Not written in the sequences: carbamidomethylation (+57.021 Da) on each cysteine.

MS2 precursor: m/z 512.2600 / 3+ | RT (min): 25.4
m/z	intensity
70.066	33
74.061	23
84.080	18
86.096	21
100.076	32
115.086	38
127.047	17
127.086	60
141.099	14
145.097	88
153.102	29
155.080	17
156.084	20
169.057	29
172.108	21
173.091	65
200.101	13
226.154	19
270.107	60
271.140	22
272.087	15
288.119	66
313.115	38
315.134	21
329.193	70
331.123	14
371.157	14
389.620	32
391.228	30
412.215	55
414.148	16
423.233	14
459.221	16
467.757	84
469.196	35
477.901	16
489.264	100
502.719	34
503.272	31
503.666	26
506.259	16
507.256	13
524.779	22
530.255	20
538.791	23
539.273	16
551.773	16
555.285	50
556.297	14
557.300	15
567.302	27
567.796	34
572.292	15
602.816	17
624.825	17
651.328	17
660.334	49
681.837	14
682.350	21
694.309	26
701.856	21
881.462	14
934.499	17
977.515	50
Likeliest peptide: none found
Measured neutral mass: 1533.758 Da

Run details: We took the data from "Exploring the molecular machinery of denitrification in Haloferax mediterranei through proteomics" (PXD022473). The sample was prepared from Haloferax mediterranei ATCC 33500. Experimental condition: strain: R-4 (ATCC 33500); material: membrane fraction (detergent micelles); genotype: wild type; treatment: anaerobic with 50 mM nitrate (denitrifying); time: 6 days anaerobic incubation; medium: 20% salt water with 0.5% yeast extract; extract: Triton X-100 solubilised membrane proteins; method: reversed-phase peptide LC, positive ESI QTOF, Auto MS/MS. The proteins were cleaved with trypsin. Fragmentation | CID.